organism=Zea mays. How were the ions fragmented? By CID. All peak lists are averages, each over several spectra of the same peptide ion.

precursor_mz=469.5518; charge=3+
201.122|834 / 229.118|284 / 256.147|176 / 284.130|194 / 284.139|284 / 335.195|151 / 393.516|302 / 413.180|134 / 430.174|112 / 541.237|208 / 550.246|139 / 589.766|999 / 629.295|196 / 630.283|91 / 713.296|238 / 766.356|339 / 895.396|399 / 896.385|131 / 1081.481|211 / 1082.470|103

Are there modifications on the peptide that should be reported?
No, there is none to report.

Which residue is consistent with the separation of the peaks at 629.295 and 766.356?
The two peaks differ by 137.061; this matches histidine (H), residue mass 137.059.

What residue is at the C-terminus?
Lysine (K).

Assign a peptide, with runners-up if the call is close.
  DIPWEHYMSTK (99%)

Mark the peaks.
335.195 → y(3)+
629.295 → y(5)+
766.356 → y(6)+
895.396 → y(7)+
1081.481 → y(8)+
541.237 → y(8)++
589.766 → y(9)++
393.516 → y(9)+++
229.118 → b(2)+
201.122 → a(2)+
256.147 → internal PW-CO
284.139 → internal PW
413.180 → internal PWE
430.174 → internal EHY
550.246 → internal PWEH
713.296 → internal PWEHY
896.385 → y(7)+ 13C
1082.470 → y(8)+ 13C